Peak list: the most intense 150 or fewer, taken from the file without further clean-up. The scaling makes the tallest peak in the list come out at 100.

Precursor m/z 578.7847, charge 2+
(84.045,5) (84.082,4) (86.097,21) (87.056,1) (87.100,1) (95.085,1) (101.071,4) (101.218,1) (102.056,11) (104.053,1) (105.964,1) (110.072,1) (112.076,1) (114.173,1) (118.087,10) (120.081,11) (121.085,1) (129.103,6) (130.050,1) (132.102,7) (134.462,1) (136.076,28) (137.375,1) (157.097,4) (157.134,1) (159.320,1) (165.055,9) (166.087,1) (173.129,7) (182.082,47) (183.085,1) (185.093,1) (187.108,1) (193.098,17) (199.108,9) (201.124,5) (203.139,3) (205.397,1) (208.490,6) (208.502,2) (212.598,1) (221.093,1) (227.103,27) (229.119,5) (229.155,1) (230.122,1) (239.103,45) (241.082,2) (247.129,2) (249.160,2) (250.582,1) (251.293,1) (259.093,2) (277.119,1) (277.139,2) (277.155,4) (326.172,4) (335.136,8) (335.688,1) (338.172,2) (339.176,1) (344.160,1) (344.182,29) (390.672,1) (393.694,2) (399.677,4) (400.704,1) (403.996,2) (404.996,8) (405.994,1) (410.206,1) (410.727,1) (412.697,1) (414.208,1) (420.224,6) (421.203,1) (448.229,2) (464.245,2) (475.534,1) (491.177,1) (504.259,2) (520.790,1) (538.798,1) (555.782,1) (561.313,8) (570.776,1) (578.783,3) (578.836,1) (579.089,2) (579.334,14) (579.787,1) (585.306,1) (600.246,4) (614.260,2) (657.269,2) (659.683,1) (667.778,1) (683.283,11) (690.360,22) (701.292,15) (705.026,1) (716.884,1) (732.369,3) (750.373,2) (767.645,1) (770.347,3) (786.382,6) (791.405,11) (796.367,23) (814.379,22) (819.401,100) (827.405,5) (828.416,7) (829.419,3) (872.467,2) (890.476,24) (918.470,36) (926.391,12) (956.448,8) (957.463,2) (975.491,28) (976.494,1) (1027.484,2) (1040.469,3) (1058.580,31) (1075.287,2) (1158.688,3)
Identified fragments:
y1 +Y	182.08
y2 +G	239.10
y3 +V	338.17
b3 +RQY	448.23
b4 +L	561.31
b5 +E	690.36
b6 +E	819.40
b6^2	410.21
b7 +V	918.47
b8 +G	975.49
y2-H2O	221.09
a6	791.41
a7	890.48
precursor^2	578.78
internal VG-CO	129.10
internal VG	157.10
internal EV-CO	201.12
internal EV	229.12
internal EE-H2O	241.08
internal YL-CO	249.16
internal EE	259.09
internal YL	277.16
imm(E-H2O)	84.05
imm(L/I)	86.10
imm(Q)	101.07
imm(E)	102.06
imm(Y)	136.08
imm(L/I) iso1	87.10
y1 iso1	183.09
internal EV iso1	230.12
y3 iso1	339.18
b8 iso1	976.49
Peptide call: RQYLEEVGY (prob. 0.99)
Elemental formula: C52H77N13O17; Monoisotopic mass: 1155.5560 Da; Precursor error: -1.0 ppm; Explained intensity: 51%; Cleavages seen: 6 of 8; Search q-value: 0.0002; Species: Homo sapiens; Neutral mass: 1155.555 Da; Order not fixed by the main ion series: R1-Y3

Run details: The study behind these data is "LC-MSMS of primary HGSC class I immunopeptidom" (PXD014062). The sample material stems from Homo sapiens. Recorded for this sample: material: ovarian tumor tissue; clinical group: high-grade serous ovarian carcinoma; extract: MHC class I immunoprecipitated peptides (W6/32). Data were acquired on peptides that had not been treated with a protease. The data come from Q Exactive HF.